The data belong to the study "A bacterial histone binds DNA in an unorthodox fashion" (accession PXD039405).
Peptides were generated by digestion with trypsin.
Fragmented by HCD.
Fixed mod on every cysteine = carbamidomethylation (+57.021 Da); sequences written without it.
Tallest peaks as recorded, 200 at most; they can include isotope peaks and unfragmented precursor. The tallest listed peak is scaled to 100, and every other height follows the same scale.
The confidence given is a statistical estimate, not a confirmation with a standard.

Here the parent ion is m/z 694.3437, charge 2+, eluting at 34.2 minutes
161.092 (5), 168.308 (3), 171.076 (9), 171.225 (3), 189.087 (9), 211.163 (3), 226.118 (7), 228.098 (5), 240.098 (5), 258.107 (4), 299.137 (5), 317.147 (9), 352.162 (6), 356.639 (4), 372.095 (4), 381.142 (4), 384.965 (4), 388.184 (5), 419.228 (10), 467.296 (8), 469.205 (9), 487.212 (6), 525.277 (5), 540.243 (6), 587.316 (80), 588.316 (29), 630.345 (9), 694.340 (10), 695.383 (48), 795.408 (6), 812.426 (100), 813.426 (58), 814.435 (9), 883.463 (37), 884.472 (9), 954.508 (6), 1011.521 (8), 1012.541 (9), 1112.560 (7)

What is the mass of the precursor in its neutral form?
Result 1386.673 Da; calc: (m/z − 1.00728) × 2.

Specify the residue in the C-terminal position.
K (lysine).

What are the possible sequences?
#1 STSTGAAPQPASNAK (0.99)

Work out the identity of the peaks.
y8 (812.426) | y6 (587.316) | y8 M+1 (813.426) | y9 (883.463) | y6 M+1 (588.316) | y4 (419.228) | precursor^2 (694.340) | y9 M+1 (884.472) | y8 M+2 (814.435) | internal-STGA (317.147) | b2-18 (171.076) | b2 (189.087) | y11 (1011.521) | y12 (1112.560) | internal-PQ (226.118) | y8-17 (795.408) | y10 (954.508) | b6-18 (487.212) | a2 (161.092) | b3-18 (258.107)